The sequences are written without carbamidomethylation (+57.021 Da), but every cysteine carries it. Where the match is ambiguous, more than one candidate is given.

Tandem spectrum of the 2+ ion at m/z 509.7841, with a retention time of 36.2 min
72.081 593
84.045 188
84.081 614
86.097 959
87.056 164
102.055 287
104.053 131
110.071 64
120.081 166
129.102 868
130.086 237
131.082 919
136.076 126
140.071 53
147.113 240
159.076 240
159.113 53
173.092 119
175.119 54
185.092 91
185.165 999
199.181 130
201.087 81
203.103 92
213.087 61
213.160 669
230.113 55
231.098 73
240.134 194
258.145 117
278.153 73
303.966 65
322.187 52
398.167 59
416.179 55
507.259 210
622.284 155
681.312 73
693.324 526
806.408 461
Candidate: VLIADTQMK (firm, 99%)
Mods: none | Formula: C44H79N11O14S | Calculated mass: 1017.5529 Da | Mass error: +0.8 ppm | Bonds covered: 6 of 8 | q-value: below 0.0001 | Source protein: Titin (Ttn, A2ASS6) | Residues: 27428-27436 | Organism: Mus musculus | Measured neutral mass: 1017.554 Da
Matched peaks: 147.113 -> y(1); 278.153 -> y(2); 507.259 -> y(4); 622.284 -> y(5); 693.324 -> y(6); 806.408 -> y(7); 213.160 -> b(2); 129.102 -> y(1)-H2O; 130.086 -> y(1)-NH3; 185.165 -> a(2); 230.113 -> internal TQ; 416.179 -> internal ADTQ; 72.081 -> immonium V; 84.045 -> immonium Q-NH3; 84.081 -> immonium K-NH3; 86.097 -> immonium L/I; 104.053 -> immonium M

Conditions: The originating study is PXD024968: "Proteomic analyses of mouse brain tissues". The sample was obtained from Mus musculus. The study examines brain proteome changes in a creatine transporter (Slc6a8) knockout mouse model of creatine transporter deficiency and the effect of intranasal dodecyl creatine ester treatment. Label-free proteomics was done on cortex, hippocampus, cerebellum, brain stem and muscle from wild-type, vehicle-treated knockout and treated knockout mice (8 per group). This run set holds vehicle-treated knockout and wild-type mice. Proteolysis: trypsin. Measured on Q Exactive HF (HCD).